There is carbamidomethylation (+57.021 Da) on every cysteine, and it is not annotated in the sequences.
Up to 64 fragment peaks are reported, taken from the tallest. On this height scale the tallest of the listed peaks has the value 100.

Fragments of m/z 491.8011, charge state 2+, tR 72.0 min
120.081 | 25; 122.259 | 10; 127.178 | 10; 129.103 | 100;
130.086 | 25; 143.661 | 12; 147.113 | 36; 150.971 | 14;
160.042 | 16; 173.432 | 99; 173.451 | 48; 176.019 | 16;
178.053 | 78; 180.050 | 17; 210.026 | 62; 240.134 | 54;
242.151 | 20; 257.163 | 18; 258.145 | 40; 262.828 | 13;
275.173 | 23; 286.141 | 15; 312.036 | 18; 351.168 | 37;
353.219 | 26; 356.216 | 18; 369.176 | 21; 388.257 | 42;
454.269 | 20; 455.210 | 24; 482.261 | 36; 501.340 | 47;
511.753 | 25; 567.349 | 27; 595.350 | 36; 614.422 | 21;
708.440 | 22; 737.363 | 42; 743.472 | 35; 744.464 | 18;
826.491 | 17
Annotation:
y1	147.113
y2	275.173
y3	388.257
y4	501.340
y5	614.422
y6	743.472
b2	240.134
b3	369.176
b4	482.261
b5	595.350
b6	708.440
y1-H2O	129.103
y1-NH3	130.086
y2-H2O	257.163
y2-NH3	258.145
b3-H2O	351.168
a4	454.269
a5	567.349
int(ELL)	356.216
Match: (-17.03)-QKELLLQK
Reliability: 99%
Modifications: cyclisation to pyroglutamate on the N-terminus | Formula: C45H79N11O13 | Calculated monoisotopic mass: 981.5859 Da | Cleavages seen: 6 of 7 | Observed mass: 981.588 Da | Residues whose order the peaks leave open: Q1-K2

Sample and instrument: The sample derives from Mus musculus. Enzyme used for proteolysis: trypsin. The fragments were produced by HCD.